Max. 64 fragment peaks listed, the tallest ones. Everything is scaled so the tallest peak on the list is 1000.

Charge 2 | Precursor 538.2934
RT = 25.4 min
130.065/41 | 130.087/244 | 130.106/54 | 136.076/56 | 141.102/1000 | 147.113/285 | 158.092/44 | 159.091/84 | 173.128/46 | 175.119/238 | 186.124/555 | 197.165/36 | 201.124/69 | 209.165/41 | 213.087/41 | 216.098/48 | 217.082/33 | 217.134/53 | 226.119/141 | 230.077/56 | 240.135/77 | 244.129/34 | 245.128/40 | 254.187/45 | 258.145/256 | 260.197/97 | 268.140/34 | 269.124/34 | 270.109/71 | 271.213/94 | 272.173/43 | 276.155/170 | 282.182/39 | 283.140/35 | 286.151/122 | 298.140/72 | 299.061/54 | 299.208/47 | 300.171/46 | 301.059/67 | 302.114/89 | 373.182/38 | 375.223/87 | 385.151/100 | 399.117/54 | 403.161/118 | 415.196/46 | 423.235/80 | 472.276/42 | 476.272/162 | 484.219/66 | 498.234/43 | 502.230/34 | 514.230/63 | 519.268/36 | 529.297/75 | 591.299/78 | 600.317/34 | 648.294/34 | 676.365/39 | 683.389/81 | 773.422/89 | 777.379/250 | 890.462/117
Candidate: (cam)-KIWDTVEK
Conf.: 0.80
Competing matches: K(cam)IWDTVEK (0.10)
The peaks do not settle the modification site.
Source protein: Complement C3 (C3, A0A9L0RG95)
Observed mass: 1074.572 Da
Marked peaks, assuming the first:
b1 186.124
y1 147.113
y2-H2O 258.145
y6 777.379
y1-NH3 130.087
y2 276.155
y4 476.272
internal WDT 403.161
y7 890.462
internal WDT-H2O 385.151
a2 271.213
y3 375.223
immonium W 159.091
y5 591.299
b2 299.208
internal IWD 415.196
b2-NH3 282.182
internal WDTV 502.230
b4 600.317

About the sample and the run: The sample originates from Equus caballus. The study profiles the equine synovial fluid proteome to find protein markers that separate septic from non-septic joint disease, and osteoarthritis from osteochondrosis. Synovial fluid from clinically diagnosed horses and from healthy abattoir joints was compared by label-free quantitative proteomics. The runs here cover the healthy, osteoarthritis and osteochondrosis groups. Recorded for this sample: material: synovial fluid; health: healthy; collection: post mortem, abattoir; extract: ProteoMiner low-abundance protein enrichment, on-bead tryptic digest. Peptides were produced with trypsin as the protease. The instrument used was Q Exactive.